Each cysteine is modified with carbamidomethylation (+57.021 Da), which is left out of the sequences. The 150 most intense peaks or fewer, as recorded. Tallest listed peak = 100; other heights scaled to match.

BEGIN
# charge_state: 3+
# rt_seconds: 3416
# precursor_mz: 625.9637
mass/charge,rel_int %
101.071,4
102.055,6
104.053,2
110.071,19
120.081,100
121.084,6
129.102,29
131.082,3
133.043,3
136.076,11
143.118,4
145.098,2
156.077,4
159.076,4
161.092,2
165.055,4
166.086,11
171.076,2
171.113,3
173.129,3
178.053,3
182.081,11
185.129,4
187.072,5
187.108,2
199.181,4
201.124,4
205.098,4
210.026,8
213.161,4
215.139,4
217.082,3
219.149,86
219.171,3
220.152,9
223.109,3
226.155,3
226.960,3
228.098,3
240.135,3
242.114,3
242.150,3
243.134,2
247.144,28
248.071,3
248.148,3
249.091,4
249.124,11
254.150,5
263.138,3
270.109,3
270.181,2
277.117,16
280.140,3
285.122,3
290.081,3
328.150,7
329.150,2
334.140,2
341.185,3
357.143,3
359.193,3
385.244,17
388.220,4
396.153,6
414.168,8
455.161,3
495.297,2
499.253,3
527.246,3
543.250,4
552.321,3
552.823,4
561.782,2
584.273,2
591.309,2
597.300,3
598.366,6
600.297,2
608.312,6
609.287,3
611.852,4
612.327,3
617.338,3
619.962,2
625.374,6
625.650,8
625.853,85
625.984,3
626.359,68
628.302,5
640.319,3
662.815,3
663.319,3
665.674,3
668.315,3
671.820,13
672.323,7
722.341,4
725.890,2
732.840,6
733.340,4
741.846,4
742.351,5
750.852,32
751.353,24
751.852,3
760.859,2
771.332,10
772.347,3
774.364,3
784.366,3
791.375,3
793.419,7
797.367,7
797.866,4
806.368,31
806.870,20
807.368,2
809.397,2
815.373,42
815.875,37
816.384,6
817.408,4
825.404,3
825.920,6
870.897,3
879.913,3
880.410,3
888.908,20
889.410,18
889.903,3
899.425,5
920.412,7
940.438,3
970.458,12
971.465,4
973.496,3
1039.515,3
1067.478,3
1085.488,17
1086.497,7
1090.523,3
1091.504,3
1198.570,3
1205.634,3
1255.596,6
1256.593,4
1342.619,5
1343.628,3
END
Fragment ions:
166.09 y1 +F
455.16 y3 +CE
771.33 y6 +KTS
899.43 y7 +K
970.46 y8 +A
1085.49 y9 +D
543.25 y9(2+)
1198.57 y10 +I
1255.60 y11 +G
628.30 y11(2+)
1342.62 y12 +S
671.82 y12(2+)
722.34 y13(2+) +T
750.85 y14(2+) +G
815.37 y15(2+) +E
888.91 y16(2+) +F
247.14 b2 +VF
791.38 b15(2+)
277.12 y2-H2O
1067.48 y9-H2O
662.82 y12-H2O(2+)
741.85 y14-H2O(2+)
806.37 y15-H2O(2+)
879.91 y16-H2O(2+)
608.31 b12-H2O(2+)
219.15 a2
619.96 precursor-H2O(3+)
131.08 int. GT-CO
143.12 int. GI-CO
159.08 int. GT
171.11 int. GI
187.07 int. EG
248.07 int. SC
290.08 int. CE
334.14 int. FEG
359.19 int. TSGI
102.06 imm(E)
120.08 imm(F)
133.04 imm(C(cam))
121.08 imm(F) M+1
220.15 a2 M+1
248.15 b2 M+1
663.32 y12-H2O(2+) M+1
672.32 y12(2+) M+1
742.35 y14-H2O(2+) M+1
751.35 y14(2+) M+1
751.85 y14(2+) M+2
806.87 y15-H2O(2+) M+1
807.37 y15-H2O(2+) M+2
815.88 y15(2+) M+1
816.38 y15(2+) M+2
880.41 y16-H2O(2+) M+1
889.41 y16(2+) M+1
971.47 y8 M+1
1086.50 y9 M+1
1256.59 y11 M+1
1343.63 y12 M+1
Candidate: VFEGTSGIDAKKTSCEF (confident)
Chemical formula: C81H126N20O29S
Backbone bonds with an ion: 14 of 16
From protein: V-type proton ATPase subunit B, brain isoform (ATP6V1B2, P21281)
Species: Homo sapiens
Termini: one end was not made by the enzyme

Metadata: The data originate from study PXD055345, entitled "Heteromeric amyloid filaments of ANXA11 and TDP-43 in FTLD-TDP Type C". Species: Homo sapiens. Protein cleavage by chymotrypsin. The mass spectrometer used was Q Exactive Plus, with HCD as the fragmentation method.